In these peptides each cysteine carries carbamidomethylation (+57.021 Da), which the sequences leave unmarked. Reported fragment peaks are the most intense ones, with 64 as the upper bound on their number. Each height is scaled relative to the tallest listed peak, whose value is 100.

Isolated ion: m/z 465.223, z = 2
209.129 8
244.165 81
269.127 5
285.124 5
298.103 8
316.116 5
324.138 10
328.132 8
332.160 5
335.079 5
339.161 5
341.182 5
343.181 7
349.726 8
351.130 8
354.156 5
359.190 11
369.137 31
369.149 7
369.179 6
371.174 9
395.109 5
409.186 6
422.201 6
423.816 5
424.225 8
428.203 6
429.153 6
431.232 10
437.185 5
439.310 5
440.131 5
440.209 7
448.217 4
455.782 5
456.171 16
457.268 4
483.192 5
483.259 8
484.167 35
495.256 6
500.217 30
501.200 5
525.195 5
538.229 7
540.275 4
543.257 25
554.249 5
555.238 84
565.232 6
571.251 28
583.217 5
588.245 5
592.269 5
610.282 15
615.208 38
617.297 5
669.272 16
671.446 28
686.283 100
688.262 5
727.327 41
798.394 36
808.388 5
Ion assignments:
| m/z | ion |
|---|---|
| 244.165 | y2 |
| 298.103 | internal E(-h2o)AD |
| 332.160 | b3 |
| 341.182 | y3-H2O |
| 359.190 | y3 |
| 371.174 | b4-H2O |
| 500.217 | b5 |
| 543.257 | a6 |
| 571.251 | b6 |
| 686.283 | b7 |
| 798.394 | y8 |
Peptide call: MVTGE(-h2o)ADPK
Certainty: 0.45
Not ruled out: MVT(-h2o)GEADPK (confidence 0.30); MVTGEAD(-h2o)PK (confidence 0.10)
Protein match: NADH-quinone oxidoreductase subunit F (nuoF, A0A0H3C9B9)
Protein's organism: Caulobacter vibrioides
Neutral mass: 928.431 Da

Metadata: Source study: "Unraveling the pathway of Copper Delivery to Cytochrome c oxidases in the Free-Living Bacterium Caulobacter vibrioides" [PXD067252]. The sample material stems from Caulobacter vibrioides NA1000. Sample details: strain: NA1000; material: whole cells. The proteins were cleaved with trypsin. The data come from timsTOF Pro.